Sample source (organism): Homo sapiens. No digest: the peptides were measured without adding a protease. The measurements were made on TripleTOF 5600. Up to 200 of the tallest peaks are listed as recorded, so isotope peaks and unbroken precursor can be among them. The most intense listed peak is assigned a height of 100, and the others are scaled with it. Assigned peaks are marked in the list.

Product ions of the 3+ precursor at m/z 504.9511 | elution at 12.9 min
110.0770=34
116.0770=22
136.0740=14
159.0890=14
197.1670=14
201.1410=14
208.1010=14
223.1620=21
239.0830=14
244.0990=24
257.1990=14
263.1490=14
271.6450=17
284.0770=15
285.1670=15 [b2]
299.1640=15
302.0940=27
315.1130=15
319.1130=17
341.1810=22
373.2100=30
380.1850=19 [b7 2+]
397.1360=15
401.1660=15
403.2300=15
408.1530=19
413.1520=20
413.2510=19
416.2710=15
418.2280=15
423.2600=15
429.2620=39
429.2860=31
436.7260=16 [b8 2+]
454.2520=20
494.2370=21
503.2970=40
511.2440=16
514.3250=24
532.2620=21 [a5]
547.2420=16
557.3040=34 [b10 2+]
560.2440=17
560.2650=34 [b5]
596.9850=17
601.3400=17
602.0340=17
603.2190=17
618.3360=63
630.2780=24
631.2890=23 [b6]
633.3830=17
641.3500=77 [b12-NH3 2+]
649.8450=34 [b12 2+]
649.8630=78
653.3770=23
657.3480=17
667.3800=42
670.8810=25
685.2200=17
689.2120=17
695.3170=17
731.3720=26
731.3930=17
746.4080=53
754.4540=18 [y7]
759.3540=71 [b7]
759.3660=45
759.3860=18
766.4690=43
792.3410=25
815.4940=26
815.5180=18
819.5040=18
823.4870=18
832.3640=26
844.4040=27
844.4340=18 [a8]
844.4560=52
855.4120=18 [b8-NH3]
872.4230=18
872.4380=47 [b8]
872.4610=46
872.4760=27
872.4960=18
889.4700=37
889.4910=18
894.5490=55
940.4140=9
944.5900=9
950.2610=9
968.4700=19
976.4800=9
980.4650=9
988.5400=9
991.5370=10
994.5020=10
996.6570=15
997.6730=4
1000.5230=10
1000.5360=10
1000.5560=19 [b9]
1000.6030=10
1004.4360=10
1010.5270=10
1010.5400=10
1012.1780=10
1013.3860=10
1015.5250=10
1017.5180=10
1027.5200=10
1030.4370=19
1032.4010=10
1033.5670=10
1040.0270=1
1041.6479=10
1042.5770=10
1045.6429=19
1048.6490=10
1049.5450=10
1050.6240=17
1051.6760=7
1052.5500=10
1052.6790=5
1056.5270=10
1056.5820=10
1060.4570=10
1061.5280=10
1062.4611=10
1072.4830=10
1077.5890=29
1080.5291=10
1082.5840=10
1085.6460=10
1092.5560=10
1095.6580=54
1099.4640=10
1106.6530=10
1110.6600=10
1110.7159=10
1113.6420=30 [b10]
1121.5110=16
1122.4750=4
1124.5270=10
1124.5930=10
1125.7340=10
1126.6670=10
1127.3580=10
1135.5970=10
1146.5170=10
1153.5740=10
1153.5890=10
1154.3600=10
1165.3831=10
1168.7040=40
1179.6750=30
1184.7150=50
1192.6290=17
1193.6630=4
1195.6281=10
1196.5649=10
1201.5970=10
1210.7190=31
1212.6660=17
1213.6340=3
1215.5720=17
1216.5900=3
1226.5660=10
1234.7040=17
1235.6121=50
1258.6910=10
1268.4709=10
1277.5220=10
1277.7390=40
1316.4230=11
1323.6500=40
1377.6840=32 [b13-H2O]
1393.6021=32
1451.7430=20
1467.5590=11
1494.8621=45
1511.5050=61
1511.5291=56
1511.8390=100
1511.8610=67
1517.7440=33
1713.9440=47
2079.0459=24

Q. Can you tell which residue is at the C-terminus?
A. V, that is, valine.

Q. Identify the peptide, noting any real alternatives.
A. RQMSGAQIKIANPV
Certainty: very strong

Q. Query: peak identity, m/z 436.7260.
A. The signal at m/z 436.7260 is annotated b8 2+: the first 8 residues (RQMSGAQI), charge 2+.